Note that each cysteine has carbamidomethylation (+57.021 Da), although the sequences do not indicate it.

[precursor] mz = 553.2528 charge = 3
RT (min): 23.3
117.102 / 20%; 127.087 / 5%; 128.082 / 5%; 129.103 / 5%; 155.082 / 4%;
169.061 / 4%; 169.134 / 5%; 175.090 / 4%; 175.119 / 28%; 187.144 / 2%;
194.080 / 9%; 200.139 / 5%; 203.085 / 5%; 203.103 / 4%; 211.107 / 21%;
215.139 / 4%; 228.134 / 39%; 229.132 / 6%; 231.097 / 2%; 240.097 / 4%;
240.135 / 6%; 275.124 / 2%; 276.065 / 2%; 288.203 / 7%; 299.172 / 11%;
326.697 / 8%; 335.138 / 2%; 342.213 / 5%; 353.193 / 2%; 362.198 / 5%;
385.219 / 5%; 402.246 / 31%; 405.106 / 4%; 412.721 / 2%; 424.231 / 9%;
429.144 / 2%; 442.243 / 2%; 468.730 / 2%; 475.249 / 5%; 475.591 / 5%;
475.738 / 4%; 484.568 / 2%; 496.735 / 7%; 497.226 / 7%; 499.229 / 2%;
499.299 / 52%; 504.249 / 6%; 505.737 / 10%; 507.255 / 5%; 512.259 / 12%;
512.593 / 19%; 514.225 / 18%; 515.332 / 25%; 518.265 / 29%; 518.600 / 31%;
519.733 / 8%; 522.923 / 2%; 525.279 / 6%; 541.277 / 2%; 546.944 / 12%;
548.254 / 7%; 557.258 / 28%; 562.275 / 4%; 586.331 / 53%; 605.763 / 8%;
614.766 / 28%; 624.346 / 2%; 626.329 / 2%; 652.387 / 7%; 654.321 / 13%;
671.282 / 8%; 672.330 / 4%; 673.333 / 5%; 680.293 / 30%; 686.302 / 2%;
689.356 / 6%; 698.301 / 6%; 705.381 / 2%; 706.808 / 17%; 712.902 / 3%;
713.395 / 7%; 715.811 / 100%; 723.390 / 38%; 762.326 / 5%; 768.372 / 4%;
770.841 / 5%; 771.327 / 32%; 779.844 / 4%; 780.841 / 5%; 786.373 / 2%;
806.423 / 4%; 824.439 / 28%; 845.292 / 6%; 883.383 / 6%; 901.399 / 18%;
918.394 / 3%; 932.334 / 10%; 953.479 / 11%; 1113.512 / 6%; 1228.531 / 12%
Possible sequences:
* VQAMDCETHSPQVR (prob. 0.99)
Monoisotopic mass: 1656.7348 Da
Source protein: Dual specificity tyrosine-phosphorylation-regulated kinase 1A (DYRK1A, Q13627)
Residues: 546-559
Protein's organism: Homo sapiens
Precursor neutral mass: 1656.737 Da
Residues whose order the peaks leave open: Q12-V13
Fragment ions:
175.119: y1
402.246: y3
499.299: y4
586.331: y5
723.390: y6
362.198: y6++
824.439: y7
412.721: y7++
953.479: y8
1113.512: y9
557.258: y9++
1228.531: y10
614.766: y10++
680.293: y11++
715.811: y12++
779.844: y13++
228.134: b2
299.172: b3
385.219: y3-NH3
705.381: y6-H2O
353.193: y6-H2O++
806.423: y7-H2O
468.730: y8-NH3++
548.254: y9-H2O++
605.763: y10-H2O++
671.282: y11-H2O++
706.808: y12-H2O++
770.841: y13-H2O++
771.327: y13-NH3++
211.107: b2-NH3
200.139: a2
175.090: internal-AM-CO
203.085: internal-AM
203.103: internal-ET-CO
231.097: internal-ET
276.065: internal-DC
405.106: internal-DCE

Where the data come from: The sample under study is from Homo sapiens. How were the ions fragmented? By HCD.